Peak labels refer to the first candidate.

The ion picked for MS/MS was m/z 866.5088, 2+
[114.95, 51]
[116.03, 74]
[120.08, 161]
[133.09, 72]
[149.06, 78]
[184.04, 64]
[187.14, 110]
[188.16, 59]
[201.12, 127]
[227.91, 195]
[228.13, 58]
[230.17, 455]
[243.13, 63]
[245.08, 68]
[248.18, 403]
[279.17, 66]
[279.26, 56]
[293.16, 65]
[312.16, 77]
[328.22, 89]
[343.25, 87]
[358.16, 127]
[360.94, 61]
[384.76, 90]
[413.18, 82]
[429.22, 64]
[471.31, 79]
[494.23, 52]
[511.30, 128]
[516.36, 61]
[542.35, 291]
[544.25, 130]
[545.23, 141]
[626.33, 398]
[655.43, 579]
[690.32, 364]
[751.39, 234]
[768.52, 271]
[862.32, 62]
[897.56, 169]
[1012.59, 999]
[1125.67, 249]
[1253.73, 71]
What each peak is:
279.17: y2 +LF
343.25: b1 +(+229.16)-L
471.31: b2 +Q
542.35: b3 +A
655.43: b4 +I
768.52: b5 +L
897.56: b6 +E
1012.59: b7 +D
1125.67: b8 +I
1253.73: b9 +Q
201.12: internal VT
228.13: internal QV
243.13: internal LE
245.08: internal ED
358.16: internal LED
120.08: F immonium
230.17: tag ion
Leading candidate: (+229.16)-LQAILEDIQVTLF
Match probability: 99%
Modified residues: a TMT 6/10/11-plex tag on the N-terminus | Monoisotopic mass: 1731.0021 Da | Precursor mass error: +0.5 ppm | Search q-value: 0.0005 | Cleavage: one end was not made by the enzyme

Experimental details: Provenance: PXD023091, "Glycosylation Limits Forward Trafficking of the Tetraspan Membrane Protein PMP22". The sample was prepared from Homo sapiens. Conditions of this sample: strain: HEK293; material: cell lysate; treatment: anti-myc co-immunoprecipitation (PMP22 bait); extract: anti-myc immunoprecipitate; method: TMT 6-plex, MudPIT LC-MS/MS. Proteolysis: trypsin. Fragmented by HCD.